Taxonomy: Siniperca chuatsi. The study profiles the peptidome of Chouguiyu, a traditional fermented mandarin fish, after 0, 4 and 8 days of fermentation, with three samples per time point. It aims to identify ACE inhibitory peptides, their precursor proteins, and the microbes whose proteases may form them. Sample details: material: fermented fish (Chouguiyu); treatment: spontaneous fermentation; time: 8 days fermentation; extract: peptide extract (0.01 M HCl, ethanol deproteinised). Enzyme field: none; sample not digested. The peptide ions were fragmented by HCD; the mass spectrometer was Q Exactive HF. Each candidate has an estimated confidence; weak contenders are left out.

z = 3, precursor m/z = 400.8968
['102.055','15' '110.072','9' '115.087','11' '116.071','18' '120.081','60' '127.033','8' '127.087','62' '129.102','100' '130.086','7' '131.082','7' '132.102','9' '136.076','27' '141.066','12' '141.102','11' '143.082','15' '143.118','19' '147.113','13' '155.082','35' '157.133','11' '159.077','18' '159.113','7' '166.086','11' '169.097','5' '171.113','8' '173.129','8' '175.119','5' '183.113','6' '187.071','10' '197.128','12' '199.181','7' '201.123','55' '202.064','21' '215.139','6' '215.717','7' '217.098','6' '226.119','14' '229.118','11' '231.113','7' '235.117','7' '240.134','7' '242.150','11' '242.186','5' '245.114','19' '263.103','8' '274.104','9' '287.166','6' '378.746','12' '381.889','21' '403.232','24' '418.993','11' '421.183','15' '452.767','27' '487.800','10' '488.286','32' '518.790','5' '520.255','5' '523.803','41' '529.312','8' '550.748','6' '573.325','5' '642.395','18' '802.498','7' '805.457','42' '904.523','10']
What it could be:
#1 GPAAVYLRKPE, 0.99
Modified residues: none; Elemental formula: C55H89N15O15; Mass error: +1.9 ppm; Share of listed intensity explained: 39%; Bond coverage: 8 of 10; Precursor neutral mass: 1199.669 Da; Residues the ladder does not order: R8-K9, P10-E11
Marked peaks: 127.087 -> a2, 805.457 -> y6, 523.803 -> y9++, 155.082 -> b2, 488.286 -> y8++, 136.076 -> imm(Y), 452.767 -> y7++, 403.232 -> y6++, 381.889 -> y10+++, 245.114 -> y2, 642.395 -> y5, 102.055 -> imm(E), 226.119 -> b3, 242.150 -> int. AAV, 904.523 -> y7, 529.312 -> y4, 240.134 -> int. PAA